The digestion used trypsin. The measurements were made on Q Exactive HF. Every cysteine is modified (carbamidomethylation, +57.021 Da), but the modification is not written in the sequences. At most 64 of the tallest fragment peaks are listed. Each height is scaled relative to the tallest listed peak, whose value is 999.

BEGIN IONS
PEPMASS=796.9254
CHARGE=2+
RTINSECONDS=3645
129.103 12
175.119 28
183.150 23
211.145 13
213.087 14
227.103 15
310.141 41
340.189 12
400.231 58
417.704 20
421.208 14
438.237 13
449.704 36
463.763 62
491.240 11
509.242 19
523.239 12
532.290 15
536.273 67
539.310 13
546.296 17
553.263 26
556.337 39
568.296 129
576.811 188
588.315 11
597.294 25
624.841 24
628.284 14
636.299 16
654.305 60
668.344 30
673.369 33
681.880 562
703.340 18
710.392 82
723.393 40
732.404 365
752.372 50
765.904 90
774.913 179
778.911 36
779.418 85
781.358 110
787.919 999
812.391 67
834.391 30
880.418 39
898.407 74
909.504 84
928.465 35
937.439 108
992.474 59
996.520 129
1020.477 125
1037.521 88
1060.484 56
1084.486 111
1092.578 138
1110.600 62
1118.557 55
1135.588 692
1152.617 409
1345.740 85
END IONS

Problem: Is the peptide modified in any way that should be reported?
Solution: Nope.

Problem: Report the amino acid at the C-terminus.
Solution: Arginine, symbol R.

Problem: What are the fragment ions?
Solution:
y1: 175.119
internal PL-CO: 183.150
internal PL: 211.145
b2-H2O: 213.087
internal PE: 227.103
b3-H2O: 310.141
internal LPE: 340.189
y3: 400.231
y7²⁺: 463.763
y4-NH3: 539.310
y4: 556.337
y9-NH3²⁺: 568.296
y9²⁺: 576.811
internal PELQE: 597.294
y10-NH3²⁺: 624.841
y5-NH3: 668.344
y11-NH3²⁺: 673.369
y11²⁺: 681.880
y12-H2O²⁺: 723.393
y12²⁺: 732.404
precursor-H2O²⁺: 787.919
b9: 1037.521
y9-NH3: 1135.588
y9: 1152.617

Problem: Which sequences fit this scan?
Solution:
1. ETPLPELQERPQR (near certain, 99%)

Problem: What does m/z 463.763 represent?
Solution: The annotation at m/z 463.763 is y7²⁺, which stands for the last 7 residues (LQERPQR), charge 2+.